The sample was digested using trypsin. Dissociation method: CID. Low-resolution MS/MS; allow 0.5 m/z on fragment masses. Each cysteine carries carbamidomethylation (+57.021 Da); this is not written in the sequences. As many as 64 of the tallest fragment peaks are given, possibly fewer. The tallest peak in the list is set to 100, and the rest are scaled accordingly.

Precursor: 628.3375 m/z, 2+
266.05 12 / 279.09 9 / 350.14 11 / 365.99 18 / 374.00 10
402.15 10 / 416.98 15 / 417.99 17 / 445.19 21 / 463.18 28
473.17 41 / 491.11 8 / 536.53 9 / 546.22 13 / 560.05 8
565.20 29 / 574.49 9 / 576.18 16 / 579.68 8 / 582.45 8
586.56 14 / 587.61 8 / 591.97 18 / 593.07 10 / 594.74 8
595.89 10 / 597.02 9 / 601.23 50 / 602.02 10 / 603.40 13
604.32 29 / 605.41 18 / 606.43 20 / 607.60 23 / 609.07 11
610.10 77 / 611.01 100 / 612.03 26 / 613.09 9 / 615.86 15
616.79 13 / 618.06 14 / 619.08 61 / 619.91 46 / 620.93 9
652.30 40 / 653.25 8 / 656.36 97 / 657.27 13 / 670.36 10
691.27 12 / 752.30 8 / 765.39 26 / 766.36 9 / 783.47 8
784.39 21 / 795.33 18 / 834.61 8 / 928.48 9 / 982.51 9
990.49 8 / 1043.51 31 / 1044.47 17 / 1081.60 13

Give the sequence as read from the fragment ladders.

The precursor m/z of 628.3375 at charge 2+ translates to a neutral mass of 1254.660 Da.

Reading from the C-terminal end, the y series starts at water plus a proton (19.018):
y ion 402.15: +383.13 = an unresolved gap
y ion 565.20: +163.05 = Y
y ion 652.30: +87.10 = S
y ion 765.39: +113.09 = L/I
y ion 928.48: +163.09 = Y
y ion 1043.51: +115.03 = D
Mass difference, last y ion to MH+: 212.16 = maybe D + P, or L/I + V; order not shown

b ladder, read from the N-terminal end, beginning with a proton (1.007):
b ion 491.11: +490.10 = an unresolved gap
b ion 604.32: +113.21 = L/I
b ion 691.27: +86.95 = S
b ion 982.51: +291.24 = maybe C(+57.02) + M, or K/Q + Y; order not shown
b ion 1081.60: +99.09 = V
Gap from the last b ion to MH+ - H2O: 156.06 = R

From b 982.51, y 402.15 and the neutral mass: 127.99 = K/Q

So far the sequence reads {212.16}DYLSY(K/Q)VR, with masses in place of the unread parts. Mass does not tell L from I, so L stands for either.

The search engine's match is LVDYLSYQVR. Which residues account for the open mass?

- LV: calculated 212.152, observed 212.16
Whole peptide: calculated 1254.661 Da, measured 1254.660.

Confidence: 99%
Assignments: 402.15 -> y3; 463.18 -> a4; 473.17 -> b4-18; 491.11 -> b4; 565.20 -> y4; 604.32 -> b5; 619.08 -> precursor-18^2; 652.30 -> y5; 653.25 -> y5 iso1; 691.27 -> b6; 765.39 -> y6; 766.36 -> y6 iso1; 928.48 -> y7; 982.51 -> b8; 1043.51 -> y8; 1044.47 -> y8 iso1; 1081.60 -> b9